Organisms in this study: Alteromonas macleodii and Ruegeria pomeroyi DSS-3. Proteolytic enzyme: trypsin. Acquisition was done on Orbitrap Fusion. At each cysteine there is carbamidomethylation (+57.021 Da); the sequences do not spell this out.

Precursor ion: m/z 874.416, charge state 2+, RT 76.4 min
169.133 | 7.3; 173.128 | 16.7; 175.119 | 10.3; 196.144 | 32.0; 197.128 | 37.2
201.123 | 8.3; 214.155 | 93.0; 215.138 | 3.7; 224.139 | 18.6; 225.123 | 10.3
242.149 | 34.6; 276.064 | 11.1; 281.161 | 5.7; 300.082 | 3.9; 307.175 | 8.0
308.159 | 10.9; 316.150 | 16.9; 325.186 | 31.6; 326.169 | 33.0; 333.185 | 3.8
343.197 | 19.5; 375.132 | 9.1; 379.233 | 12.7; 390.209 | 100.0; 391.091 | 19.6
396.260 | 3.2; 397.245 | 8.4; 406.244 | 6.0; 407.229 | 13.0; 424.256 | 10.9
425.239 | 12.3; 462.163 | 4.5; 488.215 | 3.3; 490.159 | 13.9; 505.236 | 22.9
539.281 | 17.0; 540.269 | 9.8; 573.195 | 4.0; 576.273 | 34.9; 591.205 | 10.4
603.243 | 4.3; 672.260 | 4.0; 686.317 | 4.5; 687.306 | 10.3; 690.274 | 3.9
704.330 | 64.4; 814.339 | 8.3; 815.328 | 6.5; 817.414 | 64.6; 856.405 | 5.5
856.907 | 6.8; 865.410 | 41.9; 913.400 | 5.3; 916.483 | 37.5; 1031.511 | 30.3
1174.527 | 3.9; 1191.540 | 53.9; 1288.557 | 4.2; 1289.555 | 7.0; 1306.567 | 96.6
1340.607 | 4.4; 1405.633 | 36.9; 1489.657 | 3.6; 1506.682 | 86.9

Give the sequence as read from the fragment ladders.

The precursor has m/z 874.416 and charge 2+, which gives a neutral mass of 1746.817 Da.

y series, reading in from the C-terminus, initial value water plus a proton (19.018):
y1 175.119: +156.101 = R
y3 333.185: +158.066 = possibly A + S, or G + T (order not shown)
y4 390.209: +57.024 = G
y5 505.236: +115.027 = D
y6 576.273: +71.037 = A
y7 704.330: +128.057 = Q
y8 817.414: +113.084 = L/I
y9 916.483: +99.069 = V
y10 1031.511: +115.028 = D
y11 1191.540: +160.029 = C(+57.02)
y12 1306.567: +115.027 = D
y13 1405.633: +99.066 = V
y14 1506.682: +101.049 = T
End of the y ladder to MH+: 241.14 = possibly L/I + Q (order not shown)

b ladder from the N-terminus, baseline proton = 1.007:
b2 242.149: +241.142 = possibly L/I + Q (order not shown)
b3 343.197: +101.048 = T

The steps fix [241.142]TVDCDVLQADG[158.066]R, where a mass stands for residues that they leave open. I and L are not distinguished.

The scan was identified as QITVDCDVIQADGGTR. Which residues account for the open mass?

QI weighs 241.143, for the gap of 241.142.
GT weighs 158.069, for the gap of 158.066.
Total: 1746.821 Da calculated, 1746.817 Da from the precursor.

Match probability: 99%
Annotation: 173.128 -> int TV-CO | 175.119 -> y_1 | 197.128 -> int IT-H2O | 201.123 -> int TV | 214.155 -> a_2 | 215.138 -> int IT | 224.139 -> b_2-H2O | 225.123 -> b_2-NH3 | 242.149 -> b_2 | 276.064 -> int DC | 316.150 -> int TVD | 325.186 -> b_3-H2O | 326.169 -> b_3-NH3 | 333.185 -> y_3 | 343.197 -> b_3 | 375.132 -> int VDC | 390.209 -> y_4 | 391.091 -> int DCD | 424.256 -> b_4-H2O | 425.239 -> b_4-NH3 | 488.215 -> int CDVI | 490.159 -> int VDCD | 505.236 -> y_5 | 539.281 -> b_5-H2O | 540.269 -> b_5-NH3 | 576.273 -> y_6 | 686.317 -> y_7-H2O | 687.306 -> y_7-NH3 | 704.330 -> y_7 | 814.339 -> b_7-H2O | 815.328 -> b_7-NH3 | 817.414 -> y_8 | 865.410 -> prec-H2O++ | 913.400 -> b_8-H2O | 916.483 -> y_9 | 1031.511 -> y_10 | 1191.540 -> y_11 | 1288.557 -> y_12-H2O | 1306.567 -> y_12 | 1340.607 -> b_12-H2O | 1405.633 -> y_13 | 1489.657 -> y_14-NH3 | 1506.682 -> y_14